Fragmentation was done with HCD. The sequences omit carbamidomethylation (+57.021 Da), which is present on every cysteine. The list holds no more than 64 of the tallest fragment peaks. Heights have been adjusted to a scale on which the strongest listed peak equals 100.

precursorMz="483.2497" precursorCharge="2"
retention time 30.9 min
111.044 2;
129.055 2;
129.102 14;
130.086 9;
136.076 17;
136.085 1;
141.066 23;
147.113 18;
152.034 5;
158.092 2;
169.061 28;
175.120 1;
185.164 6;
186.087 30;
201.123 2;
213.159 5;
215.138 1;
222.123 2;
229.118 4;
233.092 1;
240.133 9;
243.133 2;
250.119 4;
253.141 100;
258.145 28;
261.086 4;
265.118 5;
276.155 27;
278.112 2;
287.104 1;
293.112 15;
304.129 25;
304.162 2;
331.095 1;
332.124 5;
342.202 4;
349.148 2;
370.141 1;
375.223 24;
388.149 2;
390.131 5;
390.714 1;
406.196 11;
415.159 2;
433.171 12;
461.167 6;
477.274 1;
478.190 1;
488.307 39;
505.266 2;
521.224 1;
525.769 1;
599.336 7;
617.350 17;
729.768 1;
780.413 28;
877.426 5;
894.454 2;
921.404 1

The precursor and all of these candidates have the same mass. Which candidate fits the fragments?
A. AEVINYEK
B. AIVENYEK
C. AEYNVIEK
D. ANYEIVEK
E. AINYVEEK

ANYEIVEK, listed as D. b and y ion matches: 3 for A, 3 for B, 5 for C, 11 for D and 3 for E.

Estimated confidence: very high, 99%
Peak identities:
129.10  y1-H2O
130.09  y1-NH3
136.08  Imm-Y
147.11  y1
158.09  a2
169.06  b2-NH3
185.16  int. IV-CO
186.09  b2
201.12  int. VE-CO
213.16  int. IV
215.14  int. EI-CO
229.12  int. VE
243.13  int. EI
250.12  int. NY-CO
258.15  y2-H2O
265.12  int. YE-CO
276.16  y2
278.11  int. NY
293.11  int. YE
332.12  b3-NH3
342.20  int. EIV
349.15  b3
375.22  y3
390.71  y6 2+
406.20  int. YEI
461.17  b4-NH3
478.19  b4
488.31  y4
505.27  int. YEIV
599.34  y5-H2O
617.35  y5
780.41  y6
877.43  y7-NH3
894.45  y7